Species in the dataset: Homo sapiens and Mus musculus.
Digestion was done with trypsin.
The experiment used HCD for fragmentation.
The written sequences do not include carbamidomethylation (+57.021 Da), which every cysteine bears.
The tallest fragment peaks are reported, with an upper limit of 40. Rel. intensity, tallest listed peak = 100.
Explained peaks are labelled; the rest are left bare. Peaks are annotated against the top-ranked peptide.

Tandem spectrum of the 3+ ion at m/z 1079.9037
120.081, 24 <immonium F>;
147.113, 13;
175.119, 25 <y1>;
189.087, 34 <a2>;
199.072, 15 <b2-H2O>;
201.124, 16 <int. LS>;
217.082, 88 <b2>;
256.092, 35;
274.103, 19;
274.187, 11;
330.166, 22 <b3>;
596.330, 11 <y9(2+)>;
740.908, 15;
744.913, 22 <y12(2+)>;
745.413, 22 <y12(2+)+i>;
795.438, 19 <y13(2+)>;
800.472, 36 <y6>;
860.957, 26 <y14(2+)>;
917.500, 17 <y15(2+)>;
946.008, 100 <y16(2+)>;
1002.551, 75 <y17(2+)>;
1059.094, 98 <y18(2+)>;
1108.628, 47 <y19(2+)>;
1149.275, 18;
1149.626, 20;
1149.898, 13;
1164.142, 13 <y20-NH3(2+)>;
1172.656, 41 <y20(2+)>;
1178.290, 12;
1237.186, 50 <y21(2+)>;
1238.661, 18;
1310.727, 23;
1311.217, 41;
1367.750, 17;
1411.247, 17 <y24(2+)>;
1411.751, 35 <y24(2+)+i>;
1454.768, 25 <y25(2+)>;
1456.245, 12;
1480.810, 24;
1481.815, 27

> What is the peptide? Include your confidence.
SELSSNFEQVILGLMTPTVLYDVQELRR
P(correct): 99%
Competing matches: none

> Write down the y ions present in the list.
y1, y6, y9, y12, y13, y14, y15, y16, y17, y18, y19, y20, y21, y24 and y25.